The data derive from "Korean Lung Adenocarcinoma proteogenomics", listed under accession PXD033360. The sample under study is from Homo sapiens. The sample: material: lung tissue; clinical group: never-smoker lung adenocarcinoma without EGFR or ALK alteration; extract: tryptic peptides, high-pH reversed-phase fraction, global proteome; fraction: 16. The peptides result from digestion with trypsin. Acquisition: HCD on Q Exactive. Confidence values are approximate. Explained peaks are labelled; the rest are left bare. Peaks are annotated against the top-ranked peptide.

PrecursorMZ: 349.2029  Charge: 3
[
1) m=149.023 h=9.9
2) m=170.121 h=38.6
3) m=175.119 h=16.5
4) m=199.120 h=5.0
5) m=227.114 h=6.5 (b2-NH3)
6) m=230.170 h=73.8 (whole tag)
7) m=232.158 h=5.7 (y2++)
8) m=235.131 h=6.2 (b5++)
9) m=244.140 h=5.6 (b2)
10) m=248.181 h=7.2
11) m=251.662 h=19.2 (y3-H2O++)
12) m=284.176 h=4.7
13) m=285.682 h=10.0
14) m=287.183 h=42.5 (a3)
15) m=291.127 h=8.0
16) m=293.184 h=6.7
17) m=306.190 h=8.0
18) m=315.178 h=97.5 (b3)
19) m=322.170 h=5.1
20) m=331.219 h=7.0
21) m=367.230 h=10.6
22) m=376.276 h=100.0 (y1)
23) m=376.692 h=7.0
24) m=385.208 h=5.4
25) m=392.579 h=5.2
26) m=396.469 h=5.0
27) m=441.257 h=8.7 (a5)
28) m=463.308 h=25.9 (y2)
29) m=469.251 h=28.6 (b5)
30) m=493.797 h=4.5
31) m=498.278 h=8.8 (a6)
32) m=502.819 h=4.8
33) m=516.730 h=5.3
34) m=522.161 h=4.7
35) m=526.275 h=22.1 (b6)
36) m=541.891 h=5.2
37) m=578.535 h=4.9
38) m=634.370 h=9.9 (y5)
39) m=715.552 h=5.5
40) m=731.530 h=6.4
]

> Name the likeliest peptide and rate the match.
- RSAPGGGSK[+229.1629] (prob. 99%)

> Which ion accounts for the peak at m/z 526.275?
The peak at m/z 526.275 belongs to b6, i.e. the first 6 residues (RSAPGG), charge 1+.

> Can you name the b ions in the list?
b2, b3, b5 and b6.

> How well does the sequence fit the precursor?
theoretical_mz=349.2032; error=-1.0 ppm.

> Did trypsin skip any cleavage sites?
Count: 1. Location: after R1.